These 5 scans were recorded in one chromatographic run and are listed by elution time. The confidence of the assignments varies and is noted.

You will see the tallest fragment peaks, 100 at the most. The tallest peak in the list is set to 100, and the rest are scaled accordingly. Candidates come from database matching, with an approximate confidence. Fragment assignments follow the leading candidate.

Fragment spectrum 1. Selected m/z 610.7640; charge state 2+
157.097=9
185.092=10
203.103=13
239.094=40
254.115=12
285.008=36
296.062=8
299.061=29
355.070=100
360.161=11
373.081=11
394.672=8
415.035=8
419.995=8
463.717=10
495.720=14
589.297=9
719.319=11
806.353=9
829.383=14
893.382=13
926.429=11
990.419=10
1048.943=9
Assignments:
719.319 → y6
360.161 → y6^2
806.353 → y7 +S
893.382 → y8 +S
990.419 → y9 +P
495.720 → y9^2
394.672 → y7-H2O^2
829.383 → y8-CH4SO
926.429 → y9-CH4SO
203.103 → a2
Proposed sequence: TEPSSPDQGM[Oxidation]R [probable]

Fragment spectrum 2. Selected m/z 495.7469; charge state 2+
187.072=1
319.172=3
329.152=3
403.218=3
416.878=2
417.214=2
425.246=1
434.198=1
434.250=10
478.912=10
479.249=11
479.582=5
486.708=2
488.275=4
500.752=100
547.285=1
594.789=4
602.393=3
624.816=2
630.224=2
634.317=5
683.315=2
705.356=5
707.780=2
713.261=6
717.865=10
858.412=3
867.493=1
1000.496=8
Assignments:
319.172 → y3 +SGR
434.198 → y4 +D
547.285 → y5 +L
634.317 → y6 +S
705.356 → y7 +A
187.072 → b2 +AD
Proposed sequence: ADVASLDSGR [probable]

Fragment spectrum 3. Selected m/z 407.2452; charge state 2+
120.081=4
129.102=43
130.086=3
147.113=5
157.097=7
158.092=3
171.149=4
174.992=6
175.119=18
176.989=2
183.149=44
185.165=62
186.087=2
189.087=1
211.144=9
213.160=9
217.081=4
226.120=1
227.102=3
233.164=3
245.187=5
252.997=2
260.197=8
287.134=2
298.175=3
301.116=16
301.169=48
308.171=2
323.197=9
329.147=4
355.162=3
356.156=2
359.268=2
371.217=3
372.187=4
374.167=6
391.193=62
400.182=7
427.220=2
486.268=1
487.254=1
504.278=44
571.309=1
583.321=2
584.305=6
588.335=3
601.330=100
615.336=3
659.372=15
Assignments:
175.119 → y1 +R
391.193 → y3 +SE
504.278 → y4 +I
601.330 → y5 +P
301.169 → y5^2
213.160 → b2 +VI
158.092 → y1-NH3
287.134 → y2-NH3
374.167 → y3-NH3
486.268 → y4-H2O
487.254 → y4-NH3
583.321 → y5-H2O
584.305 → y5-NH3
185.165 → a2
183.149 → internal-IP-CO
189.087 → internal-SE-CO
211.144 → internal-IP
217.081 → internal-SE
298.175 → internal-PIS
427.220 → internal-PISE
Proposed sequence: VIPISER [probable]

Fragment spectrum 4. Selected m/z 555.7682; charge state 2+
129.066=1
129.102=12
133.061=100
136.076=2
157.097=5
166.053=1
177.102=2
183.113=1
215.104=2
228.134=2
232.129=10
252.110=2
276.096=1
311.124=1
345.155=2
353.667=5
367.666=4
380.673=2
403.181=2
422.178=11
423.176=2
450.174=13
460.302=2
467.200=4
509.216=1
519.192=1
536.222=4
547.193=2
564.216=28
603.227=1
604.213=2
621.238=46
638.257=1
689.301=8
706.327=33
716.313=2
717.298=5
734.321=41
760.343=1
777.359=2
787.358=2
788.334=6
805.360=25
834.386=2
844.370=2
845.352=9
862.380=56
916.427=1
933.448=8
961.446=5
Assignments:
133.061 → y1 +N
232.129 → y2 +V
467.200 → b4
638.257 → b6 +NG
215.104 → y2-NH3
450.174 → b4-NH3
564.216 → b5-NH3
621.238 → b6-NH3
311.124 → b6-NH3^2
734.321 → b7-NH3
367.666 → b7-NH3^2
805.360 → b8-NH3
403.181 → b8-NH3^2
862.380 → b9-NH3
961.446 → b10-NH3
129.066 → internal-AG
129.102 → internal-GV-CO
157.097 → internal-GV
228.134 → internal-AGV
252.110 → internal-NH
423.176 → internal-NHNG
Proposed sequence: QSNHNGLAGVN [favoured]

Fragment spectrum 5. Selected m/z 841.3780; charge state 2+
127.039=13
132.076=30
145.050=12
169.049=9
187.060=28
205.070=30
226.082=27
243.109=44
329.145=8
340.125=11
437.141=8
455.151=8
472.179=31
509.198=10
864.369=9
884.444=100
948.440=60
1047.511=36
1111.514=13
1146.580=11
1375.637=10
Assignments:
948.440 → y8
1111.514 → y9 +Y
243.109 → b2 +NQ
472.179 → b4 +ND
884.444 → y8-CH4SO
1047.511 → y9-CH4SO
1146.580 → y10-CH4SO
226.082 → b2-NH3
340.125 → b3-NH3
455.151 → b4-NH3
329.145 → internal-NDV
Proposed sequence: NQNDVYPSLEEM[Oxidation]AR [probable]

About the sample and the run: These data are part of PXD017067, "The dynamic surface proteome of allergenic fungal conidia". The protein sample was treated with trypsin for digestion. Instrument = Q Exactive.